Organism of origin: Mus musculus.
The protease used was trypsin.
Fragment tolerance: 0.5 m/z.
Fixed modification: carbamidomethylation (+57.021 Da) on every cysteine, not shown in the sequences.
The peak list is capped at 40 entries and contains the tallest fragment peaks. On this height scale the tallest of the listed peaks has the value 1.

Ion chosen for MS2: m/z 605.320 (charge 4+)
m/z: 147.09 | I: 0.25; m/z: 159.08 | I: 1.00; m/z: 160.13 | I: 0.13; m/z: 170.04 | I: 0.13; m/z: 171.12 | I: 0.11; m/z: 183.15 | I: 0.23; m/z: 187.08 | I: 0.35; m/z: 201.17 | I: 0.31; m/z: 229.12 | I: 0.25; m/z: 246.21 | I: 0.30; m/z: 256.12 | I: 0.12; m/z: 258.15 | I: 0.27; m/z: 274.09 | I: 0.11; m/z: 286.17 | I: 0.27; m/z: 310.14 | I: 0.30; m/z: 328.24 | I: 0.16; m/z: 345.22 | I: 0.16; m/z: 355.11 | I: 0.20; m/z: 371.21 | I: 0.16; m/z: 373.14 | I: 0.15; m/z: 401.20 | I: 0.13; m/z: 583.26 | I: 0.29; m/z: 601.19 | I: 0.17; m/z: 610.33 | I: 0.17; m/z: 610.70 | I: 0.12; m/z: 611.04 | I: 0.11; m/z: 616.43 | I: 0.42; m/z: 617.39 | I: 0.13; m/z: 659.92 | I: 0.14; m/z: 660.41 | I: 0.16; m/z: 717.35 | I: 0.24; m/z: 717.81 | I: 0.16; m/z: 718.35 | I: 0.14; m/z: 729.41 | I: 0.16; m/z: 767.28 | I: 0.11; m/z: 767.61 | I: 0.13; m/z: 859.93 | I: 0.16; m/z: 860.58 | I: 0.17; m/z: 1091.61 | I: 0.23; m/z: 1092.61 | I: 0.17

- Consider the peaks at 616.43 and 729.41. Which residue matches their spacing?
  The distance between the peaks is 112.98, which fits the residue mass of leucine or isoleucine (L/I), 113.08.

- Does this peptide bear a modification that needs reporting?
  The answer is no.

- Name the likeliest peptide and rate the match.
  EVVADSVWVDVKDSCIGTLVVK (firm)

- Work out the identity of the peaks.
  y1 147.09
Imm-W 159.08
a2 201.17
b2 229.12
y2 246.21
b3-H2O 310.14
b3 or y3-NH3 328.24
y3 345.22
a4 371.21
b6-H2O 583.26
y11++ 610.33
y6 616.43
y6 isotope 617.39
y12++ 659.92
y13++ 717.35
y7 729.41
y14++ 767.28
y15++ 859.93
y10 1091.61
y10 isotope 1092.61

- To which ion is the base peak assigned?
  mz=159.08; ion=Imm-W; description=the immonium ion of tryptophan

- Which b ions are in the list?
  b2.